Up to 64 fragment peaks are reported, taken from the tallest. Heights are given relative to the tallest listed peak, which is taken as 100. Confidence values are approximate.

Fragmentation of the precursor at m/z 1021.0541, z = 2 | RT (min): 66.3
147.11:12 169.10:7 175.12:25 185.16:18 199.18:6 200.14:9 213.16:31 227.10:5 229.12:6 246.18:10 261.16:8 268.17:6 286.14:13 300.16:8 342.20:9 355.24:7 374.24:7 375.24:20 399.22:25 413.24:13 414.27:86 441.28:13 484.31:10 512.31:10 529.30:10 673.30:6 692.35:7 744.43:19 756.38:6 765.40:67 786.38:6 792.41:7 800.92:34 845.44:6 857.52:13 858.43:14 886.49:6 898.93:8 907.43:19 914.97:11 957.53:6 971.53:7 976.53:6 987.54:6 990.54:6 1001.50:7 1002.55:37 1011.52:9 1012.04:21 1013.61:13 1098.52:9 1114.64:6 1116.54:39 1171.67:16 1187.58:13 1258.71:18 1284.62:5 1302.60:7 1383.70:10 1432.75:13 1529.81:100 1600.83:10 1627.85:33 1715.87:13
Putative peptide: VLLDAPC(+71.04)SGTGVISKDPAVK, probable
PTMs: propionamide on C7 | Error: +0.5 ppm | Matched intensity: 66% | Backbone bonds with an ion: 16 of 19 | Organism: Homo sapiens | Order not fixed by the main ion series: G11-V12, S14-K15, P17-A18
Annotation:
147.11 y1
246.18 y2
414.27 y4
529.30 y5
744.43 y7
857.52 y8
1013.61 y10
1114.64 y11
1171.67 y12
1258.71 y13
1432.75 y14
1529.81 y15
765.40 y15++
1600.83 y16
800.92 y16++
1715.87 y17
858.43 y17++
914.97 y18++
971.53 y19++
213.16 b2
441.28 b4
512.31 b5
1627.85 b16
792.41 y16-NH3++
185.16 a2
484.31 a5
1012.04 parent-H2O++
169.10 AP internal
229.12 LD internal
268.17 PAV internal
300.16 LDA internal
342.20 LLD internal
413.24 LLDA internal

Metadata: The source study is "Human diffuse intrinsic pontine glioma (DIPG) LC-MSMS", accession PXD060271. The sample analysed here came from Homo sapiens. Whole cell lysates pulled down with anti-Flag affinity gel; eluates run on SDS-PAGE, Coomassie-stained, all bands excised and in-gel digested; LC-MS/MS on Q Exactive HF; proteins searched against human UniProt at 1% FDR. Digestion protease: trypsin. Instrument: Q Exactive HF, HCD.